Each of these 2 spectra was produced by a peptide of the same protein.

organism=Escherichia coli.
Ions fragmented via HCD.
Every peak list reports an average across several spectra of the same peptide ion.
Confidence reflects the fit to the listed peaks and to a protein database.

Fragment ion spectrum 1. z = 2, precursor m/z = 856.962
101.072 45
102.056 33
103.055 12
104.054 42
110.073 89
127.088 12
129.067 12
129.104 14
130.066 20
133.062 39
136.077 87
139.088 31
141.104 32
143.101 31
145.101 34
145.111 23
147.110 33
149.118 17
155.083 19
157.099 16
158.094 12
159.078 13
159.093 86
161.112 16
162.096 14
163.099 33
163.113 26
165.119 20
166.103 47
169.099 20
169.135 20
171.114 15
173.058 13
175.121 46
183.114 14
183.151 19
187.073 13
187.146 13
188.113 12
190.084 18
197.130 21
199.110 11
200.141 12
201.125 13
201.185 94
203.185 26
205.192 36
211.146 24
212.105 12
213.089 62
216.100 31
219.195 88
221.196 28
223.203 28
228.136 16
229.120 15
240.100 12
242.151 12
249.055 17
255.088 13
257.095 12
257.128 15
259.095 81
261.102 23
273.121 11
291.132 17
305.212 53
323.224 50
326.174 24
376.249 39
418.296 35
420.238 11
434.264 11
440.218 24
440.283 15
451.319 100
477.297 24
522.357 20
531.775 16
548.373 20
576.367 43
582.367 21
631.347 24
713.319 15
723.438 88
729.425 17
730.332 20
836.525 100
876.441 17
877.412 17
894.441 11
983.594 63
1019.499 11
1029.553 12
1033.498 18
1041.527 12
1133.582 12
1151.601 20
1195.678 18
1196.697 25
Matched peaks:
mz,ion
133.062,y_1 +N
190.084,y_2 +G
291.132,y_3 +T
730.332,y_7
877.412,y_8 +F
376.249,b_1 +(itraq8)-A
477.297,b_2 +T
576.367,b_3 +V
723.438,b_4 +F
836.525,b_5 +I
983.594,b_6 +F
1195.678,b_8 +PD
173.058,y_2-NH3
273.121,y_3-H2O
713.319,y_7-NH3
548.373,a_3
305.212,intact tag
1196.697,b_8 isotope
Potential peptides:
  (itraq8)-ATVFIFPDLNTGN: secure

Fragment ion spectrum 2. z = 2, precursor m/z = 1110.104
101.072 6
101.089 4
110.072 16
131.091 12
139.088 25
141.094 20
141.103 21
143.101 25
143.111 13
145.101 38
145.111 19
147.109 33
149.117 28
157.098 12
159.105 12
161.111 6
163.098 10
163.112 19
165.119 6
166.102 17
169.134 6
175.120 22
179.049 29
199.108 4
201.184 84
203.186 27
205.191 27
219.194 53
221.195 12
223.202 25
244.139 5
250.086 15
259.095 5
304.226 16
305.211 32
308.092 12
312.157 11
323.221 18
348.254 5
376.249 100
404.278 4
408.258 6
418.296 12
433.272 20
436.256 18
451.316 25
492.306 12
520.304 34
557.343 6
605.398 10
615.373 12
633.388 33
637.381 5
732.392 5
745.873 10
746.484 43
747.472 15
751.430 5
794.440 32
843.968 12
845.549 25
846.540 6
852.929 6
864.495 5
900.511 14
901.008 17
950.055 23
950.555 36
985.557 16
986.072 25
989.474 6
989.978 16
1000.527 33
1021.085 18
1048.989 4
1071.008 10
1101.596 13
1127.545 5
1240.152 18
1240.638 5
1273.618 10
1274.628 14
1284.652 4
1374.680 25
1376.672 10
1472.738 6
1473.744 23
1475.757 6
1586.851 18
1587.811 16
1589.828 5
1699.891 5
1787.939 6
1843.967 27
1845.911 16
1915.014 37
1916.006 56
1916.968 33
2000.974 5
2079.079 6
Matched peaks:
mz,ion
179.049,y_1 +C(cam)
250.086,y_2 +A
1000.527,y_9
1273.618,y_12 +SAD
1374.680,y_13 +T
1473.744,y_14 +V
1586.851,y_15 +L
1699.891,y_16 +L
1843.967,y_18 +GS
376.249,b_1 +(itraq8)-A
433.272,b_2 +G
520.304,b_3 +S
633.388,b_4 +L
746.484,b_5 +L
845.549,b_6 +V
794.440,b_13^2+
843.968,b_14^2+ +V
900.511,b_15^2+ +L
950.055,b_16^2+ +V
985.557,b_17^2+ +A
1021.085,b_18^2+ +A
615.373,b_4-H2O
348.254,a_1
492.306,a_3
605.398,a_4
1101.596,precursor-NH3^2+
312.157,internal-PDV
305.211,intact tag
846.540,b_6 isotope
901.008,b_15^2+ isotope
950.555,b_16^2+ isotope
986.072,b_17^2+ isotope
1274.628,y_12 isotope
Potential peptides:
  (itraq8)-AGSLLVTSADRPDVLVAAC(cam): secure

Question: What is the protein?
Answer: Phosphate acetyltransferase (pta, P0A9M8).

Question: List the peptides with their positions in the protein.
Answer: AGSLLVTSADRPDVLVAAC (273-291), ATVFIFPDLNTGN (649-661).

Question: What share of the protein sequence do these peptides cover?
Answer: Residues covered: 32; residues in the protein: 714; coverage: 4%.